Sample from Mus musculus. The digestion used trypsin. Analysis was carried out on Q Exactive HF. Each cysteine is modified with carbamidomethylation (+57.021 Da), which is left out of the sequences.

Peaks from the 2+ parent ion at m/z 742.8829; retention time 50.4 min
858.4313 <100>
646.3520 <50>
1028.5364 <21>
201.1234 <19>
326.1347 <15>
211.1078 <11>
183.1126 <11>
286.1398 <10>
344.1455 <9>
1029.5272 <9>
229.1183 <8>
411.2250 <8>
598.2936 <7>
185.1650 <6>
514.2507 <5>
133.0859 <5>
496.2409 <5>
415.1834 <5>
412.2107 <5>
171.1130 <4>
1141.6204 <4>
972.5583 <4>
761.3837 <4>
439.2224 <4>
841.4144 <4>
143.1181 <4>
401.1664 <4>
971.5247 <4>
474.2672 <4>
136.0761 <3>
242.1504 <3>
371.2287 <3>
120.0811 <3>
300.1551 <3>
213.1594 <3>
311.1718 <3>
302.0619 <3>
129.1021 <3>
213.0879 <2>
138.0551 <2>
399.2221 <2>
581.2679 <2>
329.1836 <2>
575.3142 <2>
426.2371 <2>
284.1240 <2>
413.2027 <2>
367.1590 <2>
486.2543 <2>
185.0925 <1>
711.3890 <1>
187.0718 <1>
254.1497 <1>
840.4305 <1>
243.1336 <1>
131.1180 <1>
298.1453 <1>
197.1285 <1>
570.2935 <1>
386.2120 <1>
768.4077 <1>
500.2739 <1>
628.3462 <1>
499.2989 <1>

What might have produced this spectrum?
EVDIGIPDATGRLE
Match probability: 99%

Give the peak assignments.
IG-CO internal (143.1181); IG internal (171.1130); PD-CO internal (185.0925); DA internal (187.0718); a2 (201.1234); b2-H2O (211.1078); PD internal (213.0879); b2 (229.1183); y2-H2O (243.1336); PDA internal (284.1240); DIG internal (286.1398); b3-H2O (326.1347); b3 (344.1455); ATGR internal (386.2120); DIGI internal (399.2221); b4-H2O (439.2224); y4 (474.2672); a5 (486.2543); b5-H2O (496.2409); b5 (514.2507); y5 (575.3142); PDATGR internal (598.2936); y6-H2O (628.3462); y6 (646.3520); y7 (761.3837); y8 (858.4313); y9 (971.5247); y10 (1028.5364); y11 (1141.6204)

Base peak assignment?
The ion y8 gives the peak at m/z 858.4313; it corresponds to the last 8 residues (PDATGRLE), charge 1+.

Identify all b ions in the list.
b2, b3 and b5.

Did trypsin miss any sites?
1, C-terminal to R12.